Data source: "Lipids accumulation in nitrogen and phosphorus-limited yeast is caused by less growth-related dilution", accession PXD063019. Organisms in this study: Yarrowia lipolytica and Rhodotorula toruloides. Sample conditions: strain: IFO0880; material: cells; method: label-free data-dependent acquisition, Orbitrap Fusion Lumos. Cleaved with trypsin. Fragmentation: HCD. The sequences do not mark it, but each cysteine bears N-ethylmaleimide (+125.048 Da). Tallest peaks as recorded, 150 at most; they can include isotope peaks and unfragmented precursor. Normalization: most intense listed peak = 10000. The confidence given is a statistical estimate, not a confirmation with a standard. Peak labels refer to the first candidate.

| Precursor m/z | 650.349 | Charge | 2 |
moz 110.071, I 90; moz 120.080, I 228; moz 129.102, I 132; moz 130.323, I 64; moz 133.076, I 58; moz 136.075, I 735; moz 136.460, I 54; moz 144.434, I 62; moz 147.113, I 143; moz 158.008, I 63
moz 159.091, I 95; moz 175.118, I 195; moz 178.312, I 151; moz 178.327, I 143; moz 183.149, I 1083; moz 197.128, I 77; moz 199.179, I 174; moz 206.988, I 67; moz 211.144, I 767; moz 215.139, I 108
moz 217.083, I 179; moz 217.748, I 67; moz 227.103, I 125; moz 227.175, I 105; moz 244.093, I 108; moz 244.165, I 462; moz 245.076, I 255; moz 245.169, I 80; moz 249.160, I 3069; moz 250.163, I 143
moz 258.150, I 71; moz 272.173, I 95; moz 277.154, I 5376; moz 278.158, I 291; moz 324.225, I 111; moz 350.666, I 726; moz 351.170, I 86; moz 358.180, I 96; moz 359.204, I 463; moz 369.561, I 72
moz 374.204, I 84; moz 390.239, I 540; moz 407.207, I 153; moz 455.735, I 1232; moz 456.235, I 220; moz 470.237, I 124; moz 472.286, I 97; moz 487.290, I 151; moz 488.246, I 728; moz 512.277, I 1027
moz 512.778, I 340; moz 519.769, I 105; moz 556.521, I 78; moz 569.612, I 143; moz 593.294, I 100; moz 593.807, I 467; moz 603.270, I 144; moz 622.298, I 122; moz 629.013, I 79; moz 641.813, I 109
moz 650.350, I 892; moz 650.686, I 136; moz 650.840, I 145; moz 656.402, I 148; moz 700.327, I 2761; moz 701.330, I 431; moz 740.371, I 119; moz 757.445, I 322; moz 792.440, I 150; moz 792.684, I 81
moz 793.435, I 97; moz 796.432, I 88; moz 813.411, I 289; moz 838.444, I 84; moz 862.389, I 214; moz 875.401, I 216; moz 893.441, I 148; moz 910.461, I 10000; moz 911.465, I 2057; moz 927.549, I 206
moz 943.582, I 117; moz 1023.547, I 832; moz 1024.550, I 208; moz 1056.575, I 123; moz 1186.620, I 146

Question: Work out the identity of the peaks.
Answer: 175.118 y1 +R; 359.204 y3 +PS; 488.246 y4 +E; 603.270 y5 +D; 700.327 y6 +P; 350.666 y6 2+; 813.411 y7 +L; 407.207 y7 2+; 910.461 y8 +P; 455.735 y8 2+; 1023.547 y9 +I; 512.277 y9 2+; 1186.620 y10 +Y; 593.807 y10 2+; 277.154 b2 +IY; 390.239 b3 +I; 487.290 b4 +P; 470.237 y4-H2O; 893.441 y8-NH3; 249.160 a2; 650.350 parent 2+; 183.149 int. IP-CO; 211.144 int. IP; 217.083 int. DE-CO; 227.103 int. EP; 245.076 int. DE; 324.225 int. IPL; 136.075 Imm-Y; 250.163 a2 isotope; 278.158 b2 isotope; 351.170 y6 2+ isotope; 456.235 y8 2+ isotope; 512.778 y9 2+ isotope; 701.330 y6 isotope; 911.465 y8 isotope; 1024.550 y9 isotope

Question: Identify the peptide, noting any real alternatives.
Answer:
- IYIPLPDEPSR (0.99)

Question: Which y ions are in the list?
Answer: y1, y3, y4, y5, y6, y7, y8, y9 and y10.

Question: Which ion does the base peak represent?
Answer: The m/z 910.461 peak is y8, meaning the last 8 residues (PLPDEPSR), charge 1+.

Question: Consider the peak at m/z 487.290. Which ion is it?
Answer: Peak m/z 487.290 -> b4: the first 4 residues (IYIP), charge 1+.

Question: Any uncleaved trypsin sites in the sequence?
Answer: Missed sites: 0.